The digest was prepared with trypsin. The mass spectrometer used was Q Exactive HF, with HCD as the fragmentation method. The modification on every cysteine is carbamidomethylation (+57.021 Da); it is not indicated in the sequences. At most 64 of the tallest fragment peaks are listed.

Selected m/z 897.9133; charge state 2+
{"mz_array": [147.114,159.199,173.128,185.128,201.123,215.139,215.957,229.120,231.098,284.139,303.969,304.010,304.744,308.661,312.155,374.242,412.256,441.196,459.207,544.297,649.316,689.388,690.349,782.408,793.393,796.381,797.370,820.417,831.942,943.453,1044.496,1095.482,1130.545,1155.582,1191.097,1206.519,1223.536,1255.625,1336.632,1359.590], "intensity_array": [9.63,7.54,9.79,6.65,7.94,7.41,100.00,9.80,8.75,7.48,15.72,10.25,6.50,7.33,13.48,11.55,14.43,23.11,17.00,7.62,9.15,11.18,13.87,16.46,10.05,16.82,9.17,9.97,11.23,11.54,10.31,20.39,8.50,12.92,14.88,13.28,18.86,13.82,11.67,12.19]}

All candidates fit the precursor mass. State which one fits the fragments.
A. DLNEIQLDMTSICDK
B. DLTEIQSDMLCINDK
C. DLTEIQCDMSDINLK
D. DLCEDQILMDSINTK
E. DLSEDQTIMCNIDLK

C
b and y ions with a match: 2 for A, 6 for B, 9 for C, 2 for D and 2 for E.

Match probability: 99%
Peak annotations: 147.11 (y(1)); 201.12 (a(2)); 229.12 (b(2)); 312.16 (b(3)-H2O); 374.24 (y(3)); 441.20 (b(4)-H2O); 459.21 (b(4)); 689.39 (y(6)); 820.42 (y(7)); 1095.48 (y(9)); 1206.52 (y(10)-NH3); 1223.54 (y(10)); 1336.63 (y(11))